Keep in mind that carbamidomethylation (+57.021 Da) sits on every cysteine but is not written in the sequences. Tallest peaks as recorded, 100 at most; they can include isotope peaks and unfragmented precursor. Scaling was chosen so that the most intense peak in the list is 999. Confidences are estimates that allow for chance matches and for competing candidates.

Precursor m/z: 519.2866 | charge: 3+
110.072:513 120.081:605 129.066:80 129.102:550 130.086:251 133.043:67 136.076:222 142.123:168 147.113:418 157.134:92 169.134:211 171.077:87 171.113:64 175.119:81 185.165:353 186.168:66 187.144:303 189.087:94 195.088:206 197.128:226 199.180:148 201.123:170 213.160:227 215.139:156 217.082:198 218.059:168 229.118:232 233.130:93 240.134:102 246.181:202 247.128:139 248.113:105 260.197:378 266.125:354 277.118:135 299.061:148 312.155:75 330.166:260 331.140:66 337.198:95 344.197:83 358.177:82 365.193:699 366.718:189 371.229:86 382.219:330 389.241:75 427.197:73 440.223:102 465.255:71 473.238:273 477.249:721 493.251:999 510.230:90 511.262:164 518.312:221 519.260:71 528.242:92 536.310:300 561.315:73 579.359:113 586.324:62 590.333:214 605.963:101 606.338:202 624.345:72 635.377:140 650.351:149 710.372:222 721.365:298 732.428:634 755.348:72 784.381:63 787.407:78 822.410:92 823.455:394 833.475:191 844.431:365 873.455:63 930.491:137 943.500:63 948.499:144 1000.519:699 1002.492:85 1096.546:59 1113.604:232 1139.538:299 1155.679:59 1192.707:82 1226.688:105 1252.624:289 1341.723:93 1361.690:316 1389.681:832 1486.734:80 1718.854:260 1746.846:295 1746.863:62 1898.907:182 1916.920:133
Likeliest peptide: ITDLIGVGHGAFEVK, high, 99%
PTMs: none | Precursor mass error: -1.7 ppm | Bond coverage: 10 of 14 | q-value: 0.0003 | Source protein: Tudor domain-containing protein (NEMVEDRAFT_v1g246510, A7SP53) | Organism: Nematostella vectensis | Order not fixed by the main ion series: I1-T2, G10-E13
Marked peaks:
- y1, 147.113
- y2, 246.181
- y6, 650.351
- y7, 787.407
- y8, 844.431
- y9, 943.500
- y10, 1000.519
- y11, 1113.604
- y12, 1226.688
- y13, 1341.723
- b2, 215.139
- b3, 330.166
- y1-H2O, 129.102
- y1-NH3, 130.086
- b2-H2O, 197.128
- b3-H2O, 312.155
- a2, 187.144
- internal HGA, 266.125
- immonium H, 110.072
- immonium F, 120.081

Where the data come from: The biological source of the sample is Nematostella vectensis. The protease used was trypsin. Source instrument: Q Exactive. The software merged each recognised isotope cluster into one peak at charge 1.